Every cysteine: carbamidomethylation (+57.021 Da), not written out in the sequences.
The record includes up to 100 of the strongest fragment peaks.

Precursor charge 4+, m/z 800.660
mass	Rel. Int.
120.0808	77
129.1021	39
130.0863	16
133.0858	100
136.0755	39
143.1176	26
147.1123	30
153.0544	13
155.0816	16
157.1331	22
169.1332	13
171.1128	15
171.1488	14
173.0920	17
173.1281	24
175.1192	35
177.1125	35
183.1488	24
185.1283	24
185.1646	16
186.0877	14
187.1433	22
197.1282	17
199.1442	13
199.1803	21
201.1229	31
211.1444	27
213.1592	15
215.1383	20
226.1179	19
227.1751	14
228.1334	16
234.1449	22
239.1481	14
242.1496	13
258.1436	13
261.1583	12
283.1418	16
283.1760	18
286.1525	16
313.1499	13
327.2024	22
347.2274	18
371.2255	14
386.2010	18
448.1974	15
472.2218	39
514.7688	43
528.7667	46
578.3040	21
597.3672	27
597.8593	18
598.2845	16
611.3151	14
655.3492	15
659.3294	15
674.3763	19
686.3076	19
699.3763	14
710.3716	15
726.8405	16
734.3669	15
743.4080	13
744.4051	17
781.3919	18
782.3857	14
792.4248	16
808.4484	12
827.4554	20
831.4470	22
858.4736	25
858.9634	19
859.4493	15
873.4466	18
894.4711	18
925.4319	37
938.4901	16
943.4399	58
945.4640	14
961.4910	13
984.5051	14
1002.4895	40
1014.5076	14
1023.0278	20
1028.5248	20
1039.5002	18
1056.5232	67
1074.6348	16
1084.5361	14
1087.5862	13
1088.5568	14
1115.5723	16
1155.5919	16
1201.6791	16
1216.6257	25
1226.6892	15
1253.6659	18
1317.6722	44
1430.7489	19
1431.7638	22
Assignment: FYHHTISGIVGNSATALLTTIEEM[Oxidation]HLLSK (prob. 0.99)
PTMs: oxidation on M24
Elemental formula: C143H227N37O44S
Calculated mass: 3198.6383 Da
Backbone bonds with an ion: 17 of 28
Protein match: Conserved oligomeric Golgi complex subunit 6 (COG6, Q9Y2V7)
Protein positions: 383-411
Organism: Homo sapiens
Observed mass: 3198.611 Da
Residues whose order the peaks leave open: F1-H3, H4-T5, I6-G8, G11-A14, T15-L17, H25-L26
Peak identities: y_1 147.1123; y_2 234.1449; y_3 347.2274; y_5 597.3672; y_6 744.4051; y_7 873.4466; y_8 1002.4895; y_9 1115.5723; y_10 1216.6257; y_11 1317.6722; y_11(2+) 659.3294; y_12 1430.7489; y_15(2+) 858.4736; y_19(2+) 1023.0278; b_3 448.1974; b_5 686.3076; b_8 943.4399; b_8(2+) 472.2218; b_9 1056.5232; b_9(2+) 528.7667; b_10 1155.5919; b_10(2+) 578.3040; y_1-H2O 129.1021; y_1-NH3 130.0863; y_8-CH4SO 938.4901; y_11-CH4SO 1253.6659; y_19-NH3(2+) 1014.5076; b_8-H2O 925.4319; a_2 283.1418; a_9 1028.5248; internal ISG 258.1436; internal GIVG 327.2024; internal ISGI 371.2255; imm F 120.0808; imm Y 136.0755; y_12 isotope 1431.7638

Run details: In terms of species, the sample is from Homo sapiens. Recorded for this sample: run type: fraction series; strain: HEK293; material: cells; dose: 250 µg peptide; fraction: 05. Proteolysis was carried out with trypsin. Fragment ions were generated by HCD.